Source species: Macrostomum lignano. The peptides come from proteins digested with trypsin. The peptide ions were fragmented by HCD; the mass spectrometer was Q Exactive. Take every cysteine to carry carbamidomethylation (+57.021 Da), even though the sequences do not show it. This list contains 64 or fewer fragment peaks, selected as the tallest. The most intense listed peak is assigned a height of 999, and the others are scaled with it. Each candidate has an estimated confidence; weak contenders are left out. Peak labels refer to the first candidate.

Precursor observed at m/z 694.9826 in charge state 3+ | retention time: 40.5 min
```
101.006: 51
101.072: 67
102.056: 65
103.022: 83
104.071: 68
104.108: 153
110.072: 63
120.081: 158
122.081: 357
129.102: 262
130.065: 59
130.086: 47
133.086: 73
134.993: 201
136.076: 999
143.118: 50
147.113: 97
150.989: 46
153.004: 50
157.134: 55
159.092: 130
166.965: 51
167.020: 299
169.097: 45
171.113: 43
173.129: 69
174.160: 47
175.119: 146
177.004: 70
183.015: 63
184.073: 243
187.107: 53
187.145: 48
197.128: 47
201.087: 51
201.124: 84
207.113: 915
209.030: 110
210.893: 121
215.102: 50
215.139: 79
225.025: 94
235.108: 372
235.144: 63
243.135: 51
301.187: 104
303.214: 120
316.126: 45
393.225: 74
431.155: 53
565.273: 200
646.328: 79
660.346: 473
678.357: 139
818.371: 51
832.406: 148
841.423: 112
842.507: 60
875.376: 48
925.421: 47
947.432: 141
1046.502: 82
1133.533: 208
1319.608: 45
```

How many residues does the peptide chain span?
The peptide has 17 residues.

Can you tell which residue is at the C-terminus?
It is lysine (K).

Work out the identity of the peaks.
147.113 y1, 303.214 y2, 646.328 y5, 832.406 y6, 947.432 y7, 1046.502 y8, 1133.533 y9, 1319.608 y10, 875.376 y14(2+), 235.108 b2, 129.102 y1-18, 130.086 y1-17, 207.113 a2, 316.126 int(SNN), 431.155 int(DSNN), 136.076 Imm-Y, 159.092 Imm-W

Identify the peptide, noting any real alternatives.
AYVDSNNWSVDWNNDRK
Match probability: 99%
Other candidates: none

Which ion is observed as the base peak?
That peak, m/z 136.076, is Imm-Y: the immonium ion of tyrosine.

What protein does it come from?
Secreted protein (A0A1I8I3R7), residues 179 to 195; it is shared, with other genes numbering 2.

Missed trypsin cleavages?
Cleavage was missed after R16, for a total of 1.

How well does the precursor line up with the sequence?
Calc. m/z 694.9803, error +3.3 ppm.